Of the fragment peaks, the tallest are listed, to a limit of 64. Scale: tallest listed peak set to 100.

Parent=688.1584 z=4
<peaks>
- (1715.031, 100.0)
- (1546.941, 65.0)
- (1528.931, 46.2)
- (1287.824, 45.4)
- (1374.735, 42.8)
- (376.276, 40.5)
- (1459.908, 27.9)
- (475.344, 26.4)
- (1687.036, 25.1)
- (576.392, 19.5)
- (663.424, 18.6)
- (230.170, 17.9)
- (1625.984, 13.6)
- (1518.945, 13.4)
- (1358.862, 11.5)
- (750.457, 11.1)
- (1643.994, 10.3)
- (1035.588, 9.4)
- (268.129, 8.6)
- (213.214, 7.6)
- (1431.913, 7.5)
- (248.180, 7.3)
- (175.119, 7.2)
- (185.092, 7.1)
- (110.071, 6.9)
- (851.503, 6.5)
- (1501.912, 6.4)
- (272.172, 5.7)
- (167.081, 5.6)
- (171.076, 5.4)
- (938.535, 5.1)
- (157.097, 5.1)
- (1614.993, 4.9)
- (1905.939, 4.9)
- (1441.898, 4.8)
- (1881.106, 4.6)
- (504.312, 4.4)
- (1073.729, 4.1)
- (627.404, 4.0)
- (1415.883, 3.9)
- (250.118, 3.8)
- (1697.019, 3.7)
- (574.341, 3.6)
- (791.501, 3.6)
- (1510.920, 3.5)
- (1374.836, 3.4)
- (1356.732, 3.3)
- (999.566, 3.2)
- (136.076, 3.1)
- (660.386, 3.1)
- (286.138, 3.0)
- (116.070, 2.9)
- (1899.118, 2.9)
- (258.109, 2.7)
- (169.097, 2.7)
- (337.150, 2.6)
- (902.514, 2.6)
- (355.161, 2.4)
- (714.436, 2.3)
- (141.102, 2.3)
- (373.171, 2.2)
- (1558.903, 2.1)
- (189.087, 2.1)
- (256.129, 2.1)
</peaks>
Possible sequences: {"(+229.16)-K(+229.16)K(+229.16)EVDATSPAPSTSSTVK(+229.16)": 0.99}
Modifications: a TMT 6/10/11-plex tag on the N-terminus, a TMT 6/10/11-plex tag on K1, a TMT 6/10/11-plex tag on K2 and a TMT 6/10/11-plex tag on K18
Precursor error: +0.0 ppm
Matched intensity: 84%
Bond coverage: 14 of 17
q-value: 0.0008
Source protein: Gamma-interferon-inducible protein 16 (IFI16, Q16666)
Location: 99-116
Organism: Homo sapiens
Order taken from the database: K1-E3, V4-D5
Peak identities:
- 1715.03: b10
- 1546.94: b8
- 1528.93: b8-18
- 1287.82: b5
- 1374.74: y12-17
- 376.28: y1
- 1459.91: b7
- 475.34: y2
- 1687.04: a10
- 576.39: y3
- 663.42: y4
- 230.17: intact tag
- 1625.98: b9-18
- 1518.95: a8
- 1358.86: b6
- 750.46: y5
- 1643.99: b9
- 1035.59: y8
- 1431.91: a7
- 185.09: int SP
- 851.50: y6
- 167.08: int SP-18
- 171.08: int TS-18
- 938.54: y7
- 157.10: int SP-28
- 1441.90: b7-18
- 1881.11: b12-18
- 1073.73: b3
- 1697.02: b10-18
- 286.14: int VDA
- 1899.12: b12
- 169.10: int PA
- 141.10: int PA-28
- 373.17: int PSTS
- 189.09: int TS
- 256.13: int SPA

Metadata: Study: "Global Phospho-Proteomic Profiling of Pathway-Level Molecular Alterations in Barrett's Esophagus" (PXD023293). The biological material was derived from Homo sapiens. Conditions of this sample: material: esophageal biopsy; multiplexed: Barrett's esophagus, paired adjacent normal and non-Barrett's control biopsies. Enzymatic digestion was performed using trypsin. For these measurements the instrument was Q Exactive HF-X. Processing: isotope clusters collapsed and converted to charge 1; other peaks left as measured.